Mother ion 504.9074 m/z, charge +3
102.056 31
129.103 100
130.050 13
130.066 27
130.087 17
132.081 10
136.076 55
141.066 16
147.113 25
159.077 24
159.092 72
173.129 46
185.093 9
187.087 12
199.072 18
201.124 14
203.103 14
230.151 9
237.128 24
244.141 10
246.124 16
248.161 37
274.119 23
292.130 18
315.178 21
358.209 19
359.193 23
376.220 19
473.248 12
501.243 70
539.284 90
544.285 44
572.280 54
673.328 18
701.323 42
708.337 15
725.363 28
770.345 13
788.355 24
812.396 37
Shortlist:
  SRAE[Carbamidomethyl]AESWYQTK (90%)
Elemental formula: C65H97N19O23 | Mass error: -0.1 ppm | Bonds covered: 10 of 11 | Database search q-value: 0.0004 | Neutral mass: 1511.700 Da
Explained peaks:
y1	147.113
y2	248.161
y3	376.220
y4	539.284
y5	725.363
y6	812.396
b2	244.141
b3	315.178
b4	501.243
b5	572.280
b6	701.323
b7	788.355
y1-H2O	129.103
y1-NH3	130.087
y2-H2O	230.151
y3-H2O	358.209
y3-NH3	359.193
y5-NH3	708.337
b7-H2O	770.345
a4	473.248
a5	544.285
a6	673.328
SW-CO internal	246.124
SW internal	274.119
YQ internal	292.130
imm(E)	102.056
imm(Y)	136.076
imm(W)	159.092

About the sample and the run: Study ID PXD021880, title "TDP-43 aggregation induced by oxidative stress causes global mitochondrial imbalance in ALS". The sample is from Mus musculus. Proteolytic enzyme: trypsin. Analysis was carried out on Q Exactive HF. Fragment m/z values are singly charged equivalents where a charge could be assigned, and as recorded otherwise.